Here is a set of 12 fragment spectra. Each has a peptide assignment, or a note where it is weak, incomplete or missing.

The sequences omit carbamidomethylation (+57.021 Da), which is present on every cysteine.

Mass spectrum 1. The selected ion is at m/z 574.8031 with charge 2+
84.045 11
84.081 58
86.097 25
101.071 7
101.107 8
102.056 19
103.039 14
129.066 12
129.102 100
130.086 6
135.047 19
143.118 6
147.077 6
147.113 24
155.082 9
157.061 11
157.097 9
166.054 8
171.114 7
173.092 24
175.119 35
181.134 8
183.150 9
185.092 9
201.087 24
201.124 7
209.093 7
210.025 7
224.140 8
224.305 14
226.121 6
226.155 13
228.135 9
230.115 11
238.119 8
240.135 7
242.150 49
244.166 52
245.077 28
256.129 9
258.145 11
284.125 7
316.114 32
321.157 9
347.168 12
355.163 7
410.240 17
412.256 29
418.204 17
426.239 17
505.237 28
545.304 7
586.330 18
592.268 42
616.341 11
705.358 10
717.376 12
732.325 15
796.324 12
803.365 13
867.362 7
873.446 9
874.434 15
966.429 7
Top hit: unknown

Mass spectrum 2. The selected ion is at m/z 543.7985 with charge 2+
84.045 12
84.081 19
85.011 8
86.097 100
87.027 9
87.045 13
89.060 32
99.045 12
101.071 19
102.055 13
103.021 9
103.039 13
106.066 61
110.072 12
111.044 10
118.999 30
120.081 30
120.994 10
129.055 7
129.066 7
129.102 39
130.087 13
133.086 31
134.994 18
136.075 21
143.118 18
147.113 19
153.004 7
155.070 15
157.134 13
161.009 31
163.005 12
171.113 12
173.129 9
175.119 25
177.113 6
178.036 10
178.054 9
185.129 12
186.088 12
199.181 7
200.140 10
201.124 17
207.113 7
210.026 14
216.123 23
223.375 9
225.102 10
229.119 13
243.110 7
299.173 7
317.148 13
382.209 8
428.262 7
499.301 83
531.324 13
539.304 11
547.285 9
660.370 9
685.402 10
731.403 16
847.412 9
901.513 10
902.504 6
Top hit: GQGLALSLGDR
Certainty: strong
Peak annotations: imm L/I (86.10), y1 (175.12), imm Q (101.07), y7 (731.40), imm Q-17 (84.05), b2 (186.09), y9 (901.51), b3-18 (225.10), y6 (660.37), y5 (547.29), b3 (243.11)

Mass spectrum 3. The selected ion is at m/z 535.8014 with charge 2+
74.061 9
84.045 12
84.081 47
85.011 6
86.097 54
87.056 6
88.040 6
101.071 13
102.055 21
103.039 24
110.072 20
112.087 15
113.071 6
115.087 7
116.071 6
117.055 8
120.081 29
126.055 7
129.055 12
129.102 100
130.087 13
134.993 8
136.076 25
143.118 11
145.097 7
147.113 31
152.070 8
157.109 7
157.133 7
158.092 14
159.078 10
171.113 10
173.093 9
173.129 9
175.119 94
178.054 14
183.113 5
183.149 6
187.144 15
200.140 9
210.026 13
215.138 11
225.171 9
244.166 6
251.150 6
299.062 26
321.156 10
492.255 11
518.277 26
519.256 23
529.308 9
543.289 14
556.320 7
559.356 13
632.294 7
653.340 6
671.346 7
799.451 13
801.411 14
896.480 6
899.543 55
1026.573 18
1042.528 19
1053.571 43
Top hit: unassigned

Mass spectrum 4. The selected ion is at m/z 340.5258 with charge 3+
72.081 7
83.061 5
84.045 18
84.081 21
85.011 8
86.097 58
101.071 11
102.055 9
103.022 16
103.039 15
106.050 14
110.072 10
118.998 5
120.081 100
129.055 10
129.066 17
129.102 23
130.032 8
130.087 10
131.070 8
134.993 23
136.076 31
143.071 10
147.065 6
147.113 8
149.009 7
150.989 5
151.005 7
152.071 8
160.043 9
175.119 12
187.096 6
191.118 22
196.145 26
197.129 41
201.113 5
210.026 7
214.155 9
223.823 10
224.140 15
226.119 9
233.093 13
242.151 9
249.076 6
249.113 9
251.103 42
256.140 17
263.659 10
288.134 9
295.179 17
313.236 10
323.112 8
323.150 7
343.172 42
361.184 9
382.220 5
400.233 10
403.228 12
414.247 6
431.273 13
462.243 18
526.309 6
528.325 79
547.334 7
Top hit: no peptide assigned

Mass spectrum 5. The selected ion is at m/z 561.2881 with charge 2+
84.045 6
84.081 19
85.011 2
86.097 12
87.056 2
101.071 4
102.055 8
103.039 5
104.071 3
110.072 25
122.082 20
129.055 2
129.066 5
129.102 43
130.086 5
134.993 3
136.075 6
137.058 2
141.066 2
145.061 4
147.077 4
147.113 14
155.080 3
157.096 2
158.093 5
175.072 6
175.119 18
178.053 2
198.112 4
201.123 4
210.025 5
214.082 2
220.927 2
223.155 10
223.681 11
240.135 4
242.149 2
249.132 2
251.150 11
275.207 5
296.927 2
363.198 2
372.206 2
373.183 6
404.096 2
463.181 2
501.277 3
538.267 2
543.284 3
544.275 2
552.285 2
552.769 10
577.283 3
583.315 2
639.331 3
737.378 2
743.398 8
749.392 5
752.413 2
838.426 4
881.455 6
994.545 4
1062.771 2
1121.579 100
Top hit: none found

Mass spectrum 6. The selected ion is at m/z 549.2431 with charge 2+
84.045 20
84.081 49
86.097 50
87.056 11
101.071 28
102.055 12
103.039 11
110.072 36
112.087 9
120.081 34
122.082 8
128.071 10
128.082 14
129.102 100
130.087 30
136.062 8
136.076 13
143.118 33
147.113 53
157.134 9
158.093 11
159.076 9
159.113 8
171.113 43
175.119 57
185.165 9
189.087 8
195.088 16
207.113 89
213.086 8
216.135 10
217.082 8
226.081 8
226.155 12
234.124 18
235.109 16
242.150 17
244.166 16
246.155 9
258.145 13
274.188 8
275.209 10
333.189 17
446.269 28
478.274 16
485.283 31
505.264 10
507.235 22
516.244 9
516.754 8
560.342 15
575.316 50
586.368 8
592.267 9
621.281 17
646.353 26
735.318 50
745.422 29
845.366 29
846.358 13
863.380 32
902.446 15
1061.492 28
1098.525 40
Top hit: SFQNNGGSMR
Certainty: very strong
Peak annotations: a2 (207.11), y1 (175.12), y7 (735.32), imm F (120.08), y8 (863.38), y8-18 (845.37), imm Q (101.07), y5 (507.24), imm Q-17 (84.05), y6 (621.28), b2 (235.11), y8-17 (846.36), y1-17 (158.09), imm N (87.06), imm R-17 (112.09)

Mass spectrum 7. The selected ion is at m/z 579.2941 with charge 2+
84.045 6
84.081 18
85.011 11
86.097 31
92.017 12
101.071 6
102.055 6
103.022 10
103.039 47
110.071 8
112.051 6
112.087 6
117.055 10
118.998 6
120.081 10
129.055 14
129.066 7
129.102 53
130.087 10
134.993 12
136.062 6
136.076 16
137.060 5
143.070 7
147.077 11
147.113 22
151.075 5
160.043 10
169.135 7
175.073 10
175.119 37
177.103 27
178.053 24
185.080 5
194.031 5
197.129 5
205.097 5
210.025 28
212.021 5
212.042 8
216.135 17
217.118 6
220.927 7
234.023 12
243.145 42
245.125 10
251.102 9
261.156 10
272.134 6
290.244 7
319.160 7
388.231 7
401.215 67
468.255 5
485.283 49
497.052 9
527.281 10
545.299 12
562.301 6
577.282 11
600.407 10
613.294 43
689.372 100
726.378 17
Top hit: DTSKLPDPER
Certainty: strong
Peak annotations: y3 (401.22), y5 (613.29), y1 (175.12), imm L/I (86.10), imm K-17 (84.08), y6 (726.38), b5 (545.30), b5-18 (527.28), imm E (102.06), imm E-18 (84.05), imm R-17 (112.09)

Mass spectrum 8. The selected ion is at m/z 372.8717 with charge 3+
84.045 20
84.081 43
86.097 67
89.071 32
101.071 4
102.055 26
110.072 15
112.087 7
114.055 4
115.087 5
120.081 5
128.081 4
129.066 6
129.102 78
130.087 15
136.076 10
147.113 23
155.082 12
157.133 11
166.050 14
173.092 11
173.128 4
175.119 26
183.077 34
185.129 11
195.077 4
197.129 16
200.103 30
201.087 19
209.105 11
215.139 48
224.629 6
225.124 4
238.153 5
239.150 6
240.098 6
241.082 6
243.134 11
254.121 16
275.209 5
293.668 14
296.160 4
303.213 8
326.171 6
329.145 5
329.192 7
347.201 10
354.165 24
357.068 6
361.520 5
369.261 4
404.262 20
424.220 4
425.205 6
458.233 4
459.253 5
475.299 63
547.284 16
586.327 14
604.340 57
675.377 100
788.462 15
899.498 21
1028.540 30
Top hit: AQELAEATRK
Certainty: very strong
Peak annotations: y6 (675.38), y1-18 (129.10), imm L/I (86.10), y4 (475.30), y5 (604.34), int. EL-28 (215.14), imm K-17 (84.08), b2-17 (183.08), y9-17 (1028.54), b2 (200.10), imm E (102.06), y1 (147.11), y8-18 (899.50), y3 (404.26), imm E-18 (84.05), int. AE (201.09), y1-17 (130.09), y7 (788.46), y5-18^2 (293.67), y5-18 (586.33), int. AT-18 (155.08), int. EL (243.13), int. LA-28 (157.13), int. AT (173.09), int. LA (185.13), y2 (303.21), int. ATR (329.19), imm R-17 (112.09), b4-17 (425.21), b3 (329.15), y4^2 (238.15), y8^2 (459.25), int. EL-18 (225.12), imm Q (101.07), b4-18 (424.22), int. EATR (458.23)

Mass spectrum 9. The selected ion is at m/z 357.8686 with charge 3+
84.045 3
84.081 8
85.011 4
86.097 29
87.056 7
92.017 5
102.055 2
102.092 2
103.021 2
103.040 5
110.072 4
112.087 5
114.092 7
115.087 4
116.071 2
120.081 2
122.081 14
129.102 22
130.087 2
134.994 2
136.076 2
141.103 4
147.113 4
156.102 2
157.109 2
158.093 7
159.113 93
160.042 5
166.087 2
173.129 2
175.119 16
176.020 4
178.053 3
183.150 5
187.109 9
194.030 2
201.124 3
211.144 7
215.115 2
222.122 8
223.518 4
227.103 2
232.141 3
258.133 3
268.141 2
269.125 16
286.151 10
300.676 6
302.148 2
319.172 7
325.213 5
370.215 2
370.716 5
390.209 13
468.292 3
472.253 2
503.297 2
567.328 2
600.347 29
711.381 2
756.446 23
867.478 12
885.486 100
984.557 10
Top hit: SVERPIASGR
Certainty: very strong
Peak annotations: y8 (885.49), a2 (159.11), y6 (600.35), imm L/I (86.10), y7 (756.45), y1 (175.12), y4 (390.21), y8-18 (867.48), int. ER (286.15), y9 (984.56), b2 (187.11), y1-17 (158.09), y3 (319.17), int. PI (211.14), y6^2 (300.68), int. PI-28 (183.15), imm R-17 (112.09), y2 (232.14), imm E-18 (84.05), y3-17 (302.15), imm E (102.06), b4 (472.25), y5 (503.30), int. ER-18 (268.14), y2-17 (215.12), y1-18 (157.11), y7-17^2 (370.22)

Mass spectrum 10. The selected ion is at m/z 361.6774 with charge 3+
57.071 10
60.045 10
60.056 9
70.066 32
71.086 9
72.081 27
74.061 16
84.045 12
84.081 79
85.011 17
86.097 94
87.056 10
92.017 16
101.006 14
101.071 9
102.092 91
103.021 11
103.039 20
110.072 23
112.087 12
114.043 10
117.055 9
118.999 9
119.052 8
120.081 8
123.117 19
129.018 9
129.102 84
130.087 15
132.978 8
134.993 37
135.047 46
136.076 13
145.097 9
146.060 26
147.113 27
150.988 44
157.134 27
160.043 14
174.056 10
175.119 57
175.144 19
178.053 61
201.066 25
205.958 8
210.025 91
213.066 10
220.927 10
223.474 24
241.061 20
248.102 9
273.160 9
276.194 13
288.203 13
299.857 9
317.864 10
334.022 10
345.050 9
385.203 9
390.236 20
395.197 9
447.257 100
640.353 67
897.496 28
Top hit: none found

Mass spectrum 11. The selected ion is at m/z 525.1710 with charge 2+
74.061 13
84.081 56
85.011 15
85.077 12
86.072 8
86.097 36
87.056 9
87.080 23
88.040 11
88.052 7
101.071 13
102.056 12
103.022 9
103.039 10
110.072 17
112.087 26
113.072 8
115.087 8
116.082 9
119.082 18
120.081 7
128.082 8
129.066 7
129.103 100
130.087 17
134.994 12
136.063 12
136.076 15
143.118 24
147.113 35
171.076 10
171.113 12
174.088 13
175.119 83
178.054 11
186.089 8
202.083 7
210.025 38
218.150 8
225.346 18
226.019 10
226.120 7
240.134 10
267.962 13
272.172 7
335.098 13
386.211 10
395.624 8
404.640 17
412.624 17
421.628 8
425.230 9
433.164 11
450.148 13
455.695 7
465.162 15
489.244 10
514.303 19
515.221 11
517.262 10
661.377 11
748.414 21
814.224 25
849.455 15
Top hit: no peptide assigned

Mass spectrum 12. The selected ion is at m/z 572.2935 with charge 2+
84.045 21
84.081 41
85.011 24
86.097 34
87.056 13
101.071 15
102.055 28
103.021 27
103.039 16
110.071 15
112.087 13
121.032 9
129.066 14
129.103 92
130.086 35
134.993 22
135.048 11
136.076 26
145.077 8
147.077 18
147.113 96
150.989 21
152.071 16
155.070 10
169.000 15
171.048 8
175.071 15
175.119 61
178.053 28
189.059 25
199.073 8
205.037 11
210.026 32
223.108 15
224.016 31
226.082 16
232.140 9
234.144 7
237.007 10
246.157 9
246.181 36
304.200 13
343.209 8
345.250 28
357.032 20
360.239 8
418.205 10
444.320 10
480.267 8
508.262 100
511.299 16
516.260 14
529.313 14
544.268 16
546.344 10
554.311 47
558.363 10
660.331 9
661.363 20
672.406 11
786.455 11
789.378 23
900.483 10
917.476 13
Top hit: ENNNNNVVVK
Certainty: very strong
Peak annotations: y1 (147.11), y1-18 (129.10), imm K-17 (84.08), y2 (246.18), y1-17 (130.09), a1 (102.06), y3 (345.25), imm E-18 (84.05), b2-18 (226.08), imm N (87.06), y6 (672.41), y7 (786.46), y8 (900.48), y4 (444.32), y5 (558.36)

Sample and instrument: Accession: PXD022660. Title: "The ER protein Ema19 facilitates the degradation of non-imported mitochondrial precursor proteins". The study's record names Chlamydomonas reinhardtii and Saccharomyces cerevisiae. The proteins underwent trypsin digestion. Data were collected on Q Exactive HF. Peaks come from MaxQuant's processed lists, in which most multiply charged fragments are given as 1+.